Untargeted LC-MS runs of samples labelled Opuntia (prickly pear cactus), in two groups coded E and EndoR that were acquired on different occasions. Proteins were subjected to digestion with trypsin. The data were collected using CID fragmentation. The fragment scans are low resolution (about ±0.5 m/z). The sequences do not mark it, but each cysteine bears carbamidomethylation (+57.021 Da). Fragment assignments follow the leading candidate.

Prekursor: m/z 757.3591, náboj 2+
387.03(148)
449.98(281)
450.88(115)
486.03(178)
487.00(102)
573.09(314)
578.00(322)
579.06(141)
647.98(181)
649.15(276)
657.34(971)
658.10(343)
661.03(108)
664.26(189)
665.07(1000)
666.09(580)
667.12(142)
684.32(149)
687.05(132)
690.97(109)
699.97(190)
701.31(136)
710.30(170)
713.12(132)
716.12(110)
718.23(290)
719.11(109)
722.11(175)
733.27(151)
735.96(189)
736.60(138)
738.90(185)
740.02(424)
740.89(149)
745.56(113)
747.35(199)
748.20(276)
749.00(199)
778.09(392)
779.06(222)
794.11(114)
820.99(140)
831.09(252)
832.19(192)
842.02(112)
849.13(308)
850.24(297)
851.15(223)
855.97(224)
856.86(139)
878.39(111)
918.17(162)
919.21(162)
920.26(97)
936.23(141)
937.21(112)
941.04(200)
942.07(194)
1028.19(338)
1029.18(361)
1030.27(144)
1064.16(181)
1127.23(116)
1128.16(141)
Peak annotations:
449.98 → y3 +CDR
578.00 → y4 +Q
665.07 → y5 +S
778.09 → y6 +L
1028.19 → y8 +SY
1127.23 → y9 +V
657.34 → y10(2+) +W
387.03 → b3 +SIW
486.03 → b4 +V
573.09 → b5 +S
849.13 → b7 +YL
936.23 → b8 +S
718.23 → b6-H2O
918.17 → b8-H2O
748.20 → parent-H2O(2+)
450.88 → y3 M+1
579.06 → y4 M+1
719.11 → b6-H2O M+1
779.06 → y6 M+1
Peptide candidates:
- SIWVSYLSQCDR (almost certain)
PTMs: only the fixed ones
Error: +0.4 ppm
Share of listed intensity explained: 41%
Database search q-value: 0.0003
Residues whose order the peaks leave open: S1-I2, C10-R12